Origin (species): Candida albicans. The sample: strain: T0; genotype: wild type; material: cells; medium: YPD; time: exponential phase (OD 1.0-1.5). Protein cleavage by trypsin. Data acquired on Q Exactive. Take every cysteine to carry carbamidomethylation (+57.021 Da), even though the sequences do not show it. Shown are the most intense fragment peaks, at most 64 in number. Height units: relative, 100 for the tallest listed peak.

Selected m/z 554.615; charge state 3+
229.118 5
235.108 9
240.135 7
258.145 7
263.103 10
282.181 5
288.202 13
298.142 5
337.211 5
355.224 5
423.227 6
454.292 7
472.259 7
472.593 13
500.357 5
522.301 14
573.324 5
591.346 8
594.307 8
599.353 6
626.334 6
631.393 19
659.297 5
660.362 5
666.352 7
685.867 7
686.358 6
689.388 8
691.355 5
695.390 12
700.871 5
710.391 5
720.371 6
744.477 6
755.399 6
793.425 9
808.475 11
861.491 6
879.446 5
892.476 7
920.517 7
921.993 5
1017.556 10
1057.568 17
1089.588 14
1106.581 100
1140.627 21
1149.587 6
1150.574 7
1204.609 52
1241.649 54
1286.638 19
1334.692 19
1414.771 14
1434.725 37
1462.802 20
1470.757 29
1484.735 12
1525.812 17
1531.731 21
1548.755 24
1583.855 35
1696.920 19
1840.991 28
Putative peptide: INTEN[Deamidated]GSHIFM[Oxidation]ILR (65%) / IN[Deamidated]TENGSHIFM[Oxidation]ILR (35%)
Interpreted peaks, taking the likeliest candidate:
288.202	y2
594.307	y10-NH3(2+)
631.393	y5-CH4SO
695.390	y5
744.477	y6-CH4SO
808.475	y6
1089.588	y9
1204.609	y10
1434.725	y12
1531.731	y13-NH3
1548.755	y13